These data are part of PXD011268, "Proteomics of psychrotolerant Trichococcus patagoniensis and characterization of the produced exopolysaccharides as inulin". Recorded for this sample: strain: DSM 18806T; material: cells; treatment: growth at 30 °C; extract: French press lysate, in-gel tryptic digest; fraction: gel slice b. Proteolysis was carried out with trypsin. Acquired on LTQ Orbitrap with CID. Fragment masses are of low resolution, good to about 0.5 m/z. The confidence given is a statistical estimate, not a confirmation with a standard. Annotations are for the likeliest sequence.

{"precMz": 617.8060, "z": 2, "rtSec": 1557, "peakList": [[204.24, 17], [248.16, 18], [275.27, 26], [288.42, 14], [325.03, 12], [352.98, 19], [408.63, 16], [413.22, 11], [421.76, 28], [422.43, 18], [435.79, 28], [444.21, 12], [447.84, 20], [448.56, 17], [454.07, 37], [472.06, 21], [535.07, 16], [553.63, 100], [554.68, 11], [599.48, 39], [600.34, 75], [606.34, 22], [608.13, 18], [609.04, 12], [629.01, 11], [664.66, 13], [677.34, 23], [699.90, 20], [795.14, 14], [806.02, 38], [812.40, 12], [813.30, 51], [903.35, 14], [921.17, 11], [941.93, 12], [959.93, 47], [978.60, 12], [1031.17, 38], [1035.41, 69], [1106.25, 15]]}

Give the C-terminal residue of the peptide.
Lysine (K)

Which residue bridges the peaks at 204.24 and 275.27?
Peak-to-peak difference 71.03; matches alanine (A), residue mass 71.04.

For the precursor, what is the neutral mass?
First m/z − 1.00728, then × 2: 1233.597 Da.

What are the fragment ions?
204.24 y(2) +GK
275.27 y(3) +A
535.07 y(5) +LF
606.34 y(6) +A
677.34 y(7) +A
806.02 y(8) +E
921.17 y(9) +D
978.60 y(10) +G
1035.41 y(11) +G
1106.25 y(12) +A
553.63 y(12)(2+)
629.01 b(8)
813.30 b(10) +AL
1031.17 b(12) +FA
903.35 y(9)-H2O
795.14 b(10)-H2O

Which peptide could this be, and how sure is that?
GAAGGDEAALFAGK
Chance of being right: 99%

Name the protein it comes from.
Peptide chain release factor 1 (prfA, A0A2T5IN49), residues 116 to 129.

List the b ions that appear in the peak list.
b8, b10 and b12.